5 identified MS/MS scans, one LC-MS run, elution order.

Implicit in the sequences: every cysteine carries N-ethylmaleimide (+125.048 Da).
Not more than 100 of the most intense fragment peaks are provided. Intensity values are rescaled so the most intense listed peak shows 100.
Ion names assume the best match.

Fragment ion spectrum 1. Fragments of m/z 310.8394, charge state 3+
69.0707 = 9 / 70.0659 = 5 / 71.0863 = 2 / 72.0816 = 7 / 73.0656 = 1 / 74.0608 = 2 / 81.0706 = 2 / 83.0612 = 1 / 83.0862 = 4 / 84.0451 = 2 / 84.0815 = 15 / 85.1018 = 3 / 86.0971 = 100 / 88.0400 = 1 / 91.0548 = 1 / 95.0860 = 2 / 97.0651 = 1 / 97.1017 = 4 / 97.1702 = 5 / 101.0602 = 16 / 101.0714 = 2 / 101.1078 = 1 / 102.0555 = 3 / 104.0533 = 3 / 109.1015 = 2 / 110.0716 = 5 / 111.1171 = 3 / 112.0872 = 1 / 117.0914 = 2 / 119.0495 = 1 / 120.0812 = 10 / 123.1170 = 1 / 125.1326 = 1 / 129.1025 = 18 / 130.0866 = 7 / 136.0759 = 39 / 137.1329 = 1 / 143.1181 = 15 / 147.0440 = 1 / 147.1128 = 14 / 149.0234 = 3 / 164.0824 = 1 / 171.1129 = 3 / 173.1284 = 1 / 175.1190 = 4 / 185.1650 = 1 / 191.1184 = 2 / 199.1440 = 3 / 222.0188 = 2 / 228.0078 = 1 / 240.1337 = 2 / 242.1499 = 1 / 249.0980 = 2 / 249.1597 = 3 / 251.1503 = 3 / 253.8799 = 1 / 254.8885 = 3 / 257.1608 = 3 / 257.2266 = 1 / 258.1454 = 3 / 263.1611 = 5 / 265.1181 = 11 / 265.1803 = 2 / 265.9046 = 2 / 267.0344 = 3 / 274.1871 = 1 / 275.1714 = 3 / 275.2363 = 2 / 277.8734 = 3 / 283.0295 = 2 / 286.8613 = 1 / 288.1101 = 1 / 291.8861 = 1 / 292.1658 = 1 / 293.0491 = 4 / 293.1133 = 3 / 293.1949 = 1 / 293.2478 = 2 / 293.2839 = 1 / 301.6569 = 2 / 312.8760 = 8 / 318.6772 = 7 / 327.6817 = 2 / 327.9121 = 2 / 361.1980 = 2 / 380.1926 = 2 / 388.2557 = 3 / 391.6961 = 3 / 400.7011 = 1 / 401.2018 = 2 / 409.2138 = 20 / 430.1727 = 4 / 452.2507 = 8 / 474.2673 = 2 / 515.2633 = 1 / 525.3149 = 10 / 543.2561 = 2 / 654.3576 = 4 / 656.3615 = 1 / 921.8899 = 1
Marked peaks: 147.1128 -> y(1) +K, 74.0608 -> y(1)++, 275.1714 -> y(2) +Q, 388.2557 -> y(3) +L, 525.3149 -> y(4) +H, 263.1611 -> y(4)++, 654.3576 -> y(5) +E, 327.6817 -> y(5)++, 409.2138 -> y(6)++ +Y, 543.2561 -> b(4), 129.1025 -> y(1)-H2O, 130.0866 -> y(1)-NH3, 257.1608 -> y(2)-H2O, 258.1454 -> y(2)-NH3, 318.6772 -> y(5)-H2O++, 400.7011 -> y(6)-NH3++, 249.1597 -> a(2), 515.2633 -> a(4), 242.1499 -> int. LQ, 251.1503 -> int. HL, 265.1181 -> int. YE-CO, 293.1133 -> int. YE, 380.1926 -> int. EHL, 430.1727 -> int. YEH, 84.0451 -> imm E-H2O, 84.0815 -> imm K-NH3, 86.0971 -> imm L/I, 101.0714 -> imm Q, 101.1078 -> imm K, 102.0555 -> imm E, 110.0716 -> imm H, 136.0759 -> imm Y
Potential peptides:
1. IYEHLQK	0.99
Calculated mass: 929.4971 Da | Backbone bonds with an ion: 6 of 6 | Organism: Drosophila melanogaster | Order taken from the database: none

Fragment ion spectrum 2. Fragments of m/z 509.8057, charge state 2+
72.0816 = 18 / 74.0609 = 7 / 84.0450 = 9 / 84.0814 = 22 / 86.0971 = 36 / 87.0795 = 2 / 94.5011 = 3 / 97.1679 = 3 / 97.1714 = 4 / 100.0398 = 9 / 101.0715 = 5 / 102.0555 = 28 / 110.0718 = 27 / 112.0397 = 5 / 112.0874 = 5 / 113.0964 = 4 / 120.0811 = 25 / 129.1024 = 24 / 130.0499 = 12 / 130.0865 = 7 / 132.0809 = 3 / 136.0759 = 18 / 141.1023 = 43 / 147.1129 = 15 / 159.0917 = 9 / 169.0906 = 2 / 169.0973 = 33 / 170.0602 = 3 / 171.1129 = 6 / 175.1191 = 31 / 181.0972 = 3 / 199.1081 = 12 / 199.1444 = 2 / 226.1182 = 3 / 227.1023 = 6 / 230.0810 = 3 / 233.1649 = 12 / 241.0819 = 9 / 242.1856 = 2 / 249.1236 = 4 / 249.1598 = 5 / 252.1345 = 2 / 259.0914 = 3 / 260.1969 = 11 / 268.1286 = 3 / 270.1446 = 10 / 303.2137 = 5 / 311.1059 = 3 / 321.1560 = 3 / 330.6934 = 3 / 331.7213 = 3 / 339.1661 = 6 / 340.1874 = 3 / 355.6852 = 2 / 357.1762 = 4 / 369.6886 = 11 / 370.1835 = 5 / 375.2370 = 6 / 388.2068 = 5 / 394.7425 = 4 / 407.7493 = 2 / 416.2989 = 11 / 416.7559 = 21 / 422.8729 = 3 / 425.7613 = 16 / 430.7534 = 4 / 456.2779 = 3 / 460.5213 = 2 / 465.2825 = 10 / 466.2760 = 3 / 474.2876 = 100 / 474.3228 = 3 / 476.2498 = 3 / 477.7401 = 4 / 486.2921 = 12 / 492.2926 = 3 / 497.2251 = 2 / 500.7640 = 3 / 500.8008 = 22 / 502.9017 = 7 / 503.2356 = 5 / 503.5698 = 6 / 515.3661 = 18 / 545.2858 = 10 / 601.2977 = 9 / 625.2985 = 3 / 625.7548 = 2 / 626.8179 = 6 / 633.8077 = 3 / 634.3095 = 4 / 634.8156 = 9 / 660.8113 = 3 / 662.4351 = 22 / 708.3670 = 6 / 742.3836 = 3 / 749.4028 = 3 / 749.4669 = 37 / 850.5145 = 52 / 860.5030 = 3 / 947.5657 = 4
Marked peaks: 175.1191 -> y(1) +R, 303.2137 -> y(2) +K, 416.2989 -> y(3) +I, 515.3661 -> y(4) +V, 662.4351 -> y(5) +F, 331.7213 -> y(5)++, 749.4669 -> y(6) +S, 375.2370 -> y(6)++, 850.5145 -> y(7) +T, 425.7613 -> y(7)++, 947.5657 -> y(8) +P, 474.2876 -> y(8)++, 169.0973 -> b(2) +AP, 270.1446 -> b(3) +T, 357.1762 -> b(4) +S, 416.7559 -> y(7)-H2O++, 465.2825 -> y(8)-H2O++, 252.1345 -> b(3)-H2O, 339.1661 -> b(4)-H2O, 141.1023 -> a(2), 500.8008 -> parent-H2O++, 171.1129 -> int. PT-CO, 181.0972 -> int. PT-H2O, 199.1081 -> int. PT, 242.1856 -> int. IK, 72.0816 -> imm V, 74.0609 -> imm T, 84.0814 -> imm K-NH3, 86.0971 -> imm L/I, 112.0874 -> imm R-NH3, 120.0811 -> imm F
Potential peptides:
1. APTSFVIKR	0.99
Calculated mass: 1017.5971 Da | Backbone bonds with an ion: 8 of 8 | Organism: Drosophila melanogaster | Order taken from the database: none

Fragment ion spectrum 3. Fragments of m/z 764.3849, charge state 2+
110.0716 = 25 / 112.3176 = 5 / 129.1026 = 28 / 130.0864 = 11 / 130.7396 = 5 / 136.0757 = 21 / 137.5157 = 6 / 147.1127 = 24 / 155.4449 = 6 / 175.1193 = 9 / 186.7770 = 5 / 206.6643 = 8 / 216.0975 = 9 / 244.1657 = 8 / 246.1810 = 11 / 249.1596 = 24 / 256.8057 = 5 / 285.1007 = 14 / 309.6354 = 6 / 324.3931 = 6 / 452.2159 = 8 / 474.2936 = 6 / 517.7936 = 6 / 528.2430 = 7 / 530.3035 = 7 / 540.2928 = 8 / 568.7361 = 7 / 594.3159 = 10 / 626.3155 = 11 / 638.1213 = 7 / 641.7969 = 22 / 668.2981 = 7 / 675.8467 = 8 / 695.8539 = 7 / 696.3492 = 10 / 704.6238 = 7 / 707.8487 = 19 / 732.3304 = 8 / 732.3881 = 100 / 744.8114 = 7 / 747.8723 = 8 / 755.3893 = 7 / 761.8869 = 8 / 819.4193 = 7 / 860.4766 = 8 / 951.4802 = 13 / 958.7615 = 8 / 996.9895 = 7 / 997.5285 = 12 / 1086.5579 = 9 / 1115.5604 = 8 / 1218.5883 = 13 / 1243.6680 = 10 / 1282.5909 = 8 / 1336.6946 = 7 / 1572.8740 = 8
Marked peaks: 147.1127 -> y(1) +K, 246.1810 -> y(2) +V, 474.2936 -> y(4) +VE, 860.4766 -> y(8), 997.5285 -> y(9) +H, 1243.6680 -> y(11) +FV, 695.8539 -> y(12)++ +M(ox), 285.1007 -> b(2) +HM(ox), 668.2981 -> b(5) +FVH, 1282.5909 -> b(11), 641.7969 -> b(11)++, 129.1026 -> y(1)-H2O, 130.0864 -> y(1)-NH3, 540.2928 -> y(10)-NH3++, 1218.5883 -> b(11)-CH4SO, 732.3881 -> parent-CH4SO++, 110.0716 -> imm H, 696.3492 -> y(12)++ M+1
Potential peptides:
1. HM(ox)FVHGVTEVEVK	0.99
Calculated mass: 1526.7551 Da | Backbone bonds with an ion: 7 of 12 | Organism: Drosophila melanogaster | Order taken from the database: F3-V4, G6-E9, V10-E11

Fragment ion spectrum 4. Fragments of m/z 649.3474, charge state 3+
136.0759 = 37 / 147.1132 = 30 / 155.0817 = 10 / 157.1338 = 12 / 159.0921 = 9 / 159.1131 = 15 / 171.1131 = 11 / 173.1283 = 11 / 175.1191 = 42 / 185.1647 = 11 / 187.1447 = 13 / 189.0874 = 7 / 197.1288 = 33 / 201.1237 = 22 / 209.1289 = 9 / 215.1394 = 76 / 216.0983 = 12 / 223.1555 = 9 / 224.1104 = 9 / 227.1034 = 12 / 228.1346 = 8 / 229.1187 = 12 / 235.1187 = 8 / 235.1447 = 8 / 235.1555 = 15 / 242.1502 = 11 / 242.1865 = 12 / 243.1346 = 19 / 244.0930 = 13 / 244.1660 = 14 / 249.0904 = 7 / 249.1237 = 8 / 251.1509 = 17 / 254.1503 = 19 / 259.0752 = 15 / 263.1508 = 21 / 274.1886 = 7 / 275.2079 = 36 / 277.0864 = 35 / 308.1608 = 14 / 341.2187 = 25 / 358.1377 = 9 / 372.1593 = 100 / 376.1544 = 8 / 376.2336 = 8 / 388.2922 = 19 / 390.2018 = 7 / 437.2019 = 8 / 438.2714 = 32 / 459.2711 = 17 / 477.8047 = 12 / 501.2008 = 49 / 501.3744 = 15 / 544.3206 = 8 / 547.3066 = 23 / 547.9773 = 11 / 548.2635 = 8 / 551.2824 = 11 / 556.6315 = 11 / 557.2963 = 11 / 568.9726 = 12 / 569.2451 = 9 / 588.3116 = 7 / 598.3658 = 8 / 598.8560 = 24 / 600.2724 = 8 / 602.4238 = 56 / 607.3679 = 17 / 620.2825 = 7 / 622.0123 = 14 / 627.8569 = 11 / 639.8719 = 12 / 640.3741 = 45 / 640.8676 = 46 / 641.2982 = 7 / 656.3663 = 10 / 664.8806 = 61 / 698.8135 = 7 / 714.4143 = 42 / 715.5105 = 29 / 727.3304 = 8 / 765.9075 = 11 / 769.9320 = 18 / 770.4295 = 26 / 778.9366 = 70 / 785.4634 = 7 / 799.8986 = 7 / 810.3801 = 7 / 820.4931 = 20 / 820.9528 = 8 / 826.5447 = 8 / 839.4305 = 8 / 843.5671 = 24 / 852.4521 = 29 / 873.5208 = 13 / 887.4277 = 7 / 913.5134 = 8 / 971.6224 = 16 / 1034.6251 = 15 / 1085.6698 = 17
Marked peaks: 147.1132 -> y(1) +K, 275.2079 -> y(2) +K, 388.2922 -> y(3) +I, 501.3744 -> y(4) +I, 602.4238 -> y(5) +T, 715.5105 -> y(6) +I, 843.5671 -> y(7) +Q, 971.6224 -> y(8) +Q, 1085.6698 -> y(9) +N, 607.3679 -> y(10)++ +Q, 664.8806 -> y(11)++ +D, 714.4143 -> y(12)++ +V, 778.9366 -> y(13)++ +E, 852.4521 -> y(14)++ +M(ox), 243.1346 -> b(2) +EL, 826.5447 -> y(7)-NH3, 477.8047 -> y(8)-NH3++, 598.3658 -> y(10)-H2O++, 598.8560 -> y(10)-NH3++, 656.3663 -> y(11)-NH3++, 769.9320 -> y(13)-H2O++, 770.4295 -> y(13)-NH3++, 372.1593 -> b(3)-H2O, 501.2008 -> b(4)-H2O, 600.2724 -> b(5)-H2O, 215.1394 -> a(2), 201.1237 -> int. EV-CO, 216.0983 -> int. DQ-CO, 229.1187 -> int. EV, 242.1502 -> int. QI, 242.1865 -> int. IK, 244.0930 -> int. DQ, 249.0904 -> int. M(ox)E-CO, 259.0752 -> int. M(ox)E-H2O, 277.0864 -> int. M(ox)E, 358.1377 -> int. DQN, 376.1544 -> int. M(ox)EV
Potential peptides:
1. ELM(ox)EVDQNQQITIIKK	0.99
Calculated mass: 1945.0190 Da | Backbone bonds with an ion: 14 of 15 | Organism: Drosophila melanogaster | Order taken from the database: E1-L2

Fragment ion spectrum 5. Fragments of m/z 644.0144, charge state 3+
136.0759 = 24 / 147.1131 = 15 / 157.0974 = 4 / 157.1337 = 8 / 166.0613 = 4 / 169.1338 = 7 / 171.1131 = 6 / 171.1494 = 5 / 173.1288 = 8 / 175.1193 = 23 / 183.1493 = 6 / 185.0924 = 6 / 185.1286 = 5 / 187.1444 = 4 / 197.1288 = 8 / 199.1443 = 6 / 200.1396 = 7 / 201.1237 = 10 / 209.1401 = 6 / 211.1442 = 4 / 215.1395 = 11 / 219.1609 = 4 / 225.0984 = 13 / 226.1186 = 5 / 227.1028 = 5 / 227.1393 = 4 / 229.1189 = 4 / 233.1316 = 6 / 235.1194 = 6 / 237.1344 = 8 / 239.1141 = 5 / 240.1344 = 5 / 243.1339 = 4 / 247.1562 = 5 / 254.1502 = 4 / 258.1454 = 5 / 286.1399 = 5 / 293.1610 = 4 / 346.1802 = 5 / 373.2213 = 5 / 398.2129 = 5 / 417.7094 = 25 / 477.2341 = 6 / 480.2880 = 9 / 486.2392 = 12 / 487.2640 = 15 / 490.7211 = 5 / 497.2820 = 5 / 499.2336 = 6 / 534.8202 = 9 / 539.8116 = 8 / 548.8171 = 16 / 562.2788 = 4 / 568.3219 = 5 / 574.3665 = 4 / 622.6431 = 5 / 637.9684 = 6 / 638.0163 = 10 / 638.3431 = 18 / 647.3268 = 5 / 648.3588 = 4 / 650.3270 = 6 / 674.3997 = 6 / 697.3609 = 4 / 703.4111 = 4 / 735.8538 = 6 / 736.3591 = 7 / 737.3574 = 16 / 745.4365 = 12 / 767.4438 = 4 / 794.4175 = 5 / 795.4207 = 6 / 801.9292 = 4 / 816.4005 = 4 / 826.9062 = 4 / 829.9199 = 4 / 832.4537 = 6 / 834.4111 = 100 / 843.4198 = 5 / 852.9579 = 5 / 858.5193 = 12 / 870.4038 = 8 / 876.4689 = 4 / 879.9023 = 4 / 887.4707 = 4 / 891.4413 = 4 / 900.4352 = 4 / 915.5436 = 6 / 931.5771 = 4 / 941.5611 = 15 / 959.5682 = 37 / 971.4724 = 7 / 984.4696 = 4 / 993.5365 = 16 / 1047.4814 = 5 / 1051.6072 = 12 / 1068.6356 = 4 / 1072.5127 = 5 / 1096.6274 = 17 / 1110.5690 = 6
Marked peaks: 175.1193 -> y(1) +R, 487.2640 -> y(4) +PTN, 650.3270 -> y(5) +Y, 737.3574 -> y(6) +S, 834.4111 -> y(7) +P, 417.7094 -> y(7)++, 971.4724 -> y(8) +H, 486.2392 -> y(8)++, 1072.5127 -> y(9) +T, 887.4707 -> y(15)++, 674.3997 -> b(5), 745.4365 -> b(6) +A, 373.2213 -> b(6)++, 858.5193 -> b(7) +L, 959.5682 -> b(8) +T, 480.2880 -> b(8)++, 1096.6274 -> b(9) +H, 548.8171 -> b(9)++, 816.4005 -> y(7)-H2O, 477.2341 -> y(8)-H2O++, 941.5611 -> b(8)-H2O, 539.8116 -> b(9)-H2O++, 931.5771 -> a(8), 1068.6356 -> a(9), 638.0163 -> parent-H2O+++, 638.3431 -> parent-NH3+++, 157.0974 -> int. PS-CO, 157.1337 -> int. AL-CO, 185.0924 -> int. PS, 185.1286 -> int. AL, 187.1444 -> int. LT-CO, 197.1288 -> int. LT-H2O, 215.1395 -> int. LT, 235.1194 -> int. HP, 239.1141 -> int. TH, 136.0759 -> imm Y
Potential peptides:
1. RYLLQALTHPSYPTNR	0.99
Calculated mass: 1929.0221 Da | Backbone bonds with an ion: 10 of 15 | Order taken from the database: Y2-Q5, P13-N15

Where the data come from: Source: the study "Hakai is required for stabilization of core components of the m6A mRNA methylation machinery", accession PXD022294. The sample originates from Drosophila melanogaster. Digest: trypsin. Spectra were recorded on Q Exactive Plus using HCD fragmentation.